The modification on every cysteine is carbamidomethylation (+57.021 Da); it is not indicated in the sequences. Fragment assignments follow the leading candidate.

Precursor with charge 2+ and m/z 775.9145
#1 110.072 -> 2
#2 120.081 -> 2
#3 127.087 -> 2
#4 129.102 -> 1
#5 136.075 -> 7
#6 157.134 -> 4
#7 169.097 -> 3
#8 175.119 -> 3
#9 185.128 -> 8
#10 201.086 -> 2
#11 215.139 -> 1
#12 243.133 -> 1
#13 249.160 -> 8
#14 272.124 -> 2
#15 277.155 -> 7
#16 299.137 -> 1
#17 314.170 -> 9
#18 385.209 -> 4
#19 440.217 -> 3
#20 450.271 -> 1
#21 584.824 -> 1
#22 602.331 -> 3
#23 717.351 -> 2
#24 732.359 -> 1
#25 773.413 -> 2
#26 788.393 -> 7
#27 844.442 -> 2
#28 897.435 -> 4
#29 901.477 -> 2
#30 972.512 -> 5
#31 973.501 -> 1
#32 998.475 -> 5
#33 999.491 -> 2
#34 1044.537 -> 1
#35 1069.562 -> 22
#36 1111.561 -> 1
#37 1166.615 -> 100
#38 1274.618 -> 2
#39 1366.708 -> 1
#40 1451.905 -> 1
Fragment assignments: y(9) at 1166.615; int. EAL at 314.170; int. AL at 185.128; int. AL-CO at 157.134; b(4) at 385.209; y(7) at 897.435; y(1) at 175.119; b(3) at 272.124; b(2) at 201.086; immonium H at 110.072
Peptide matches: {"AEALRLVQM(+15.99)PNHR": "90%"}
Molecular formula: C65H111N23O19S | Matched intensity: 58% | Cleavages seen: 5 of 12 | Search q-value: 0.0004 | Protein match: Glycosyltransferase family 4 protein (L4V69_00430, A0AAQ3LER0)

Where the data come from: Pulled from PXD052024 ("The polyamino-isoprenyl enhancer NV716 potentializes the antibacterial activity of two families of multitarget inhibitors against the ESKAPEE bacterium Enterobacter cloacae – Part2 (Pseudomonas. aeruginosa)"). Species: Pseudomonas aeruginosa BWHPSA046. Sample details: strain: PAO1; material: total cell lysate; extract: streptavidin enrichment of desthiobiotin-clicked proteins. Protein cleavage by trypsin. The peptides were measured on Q Exactive Plus. Processing: isotope clusters collapsed and converted to charge 1; other peaks left as measured.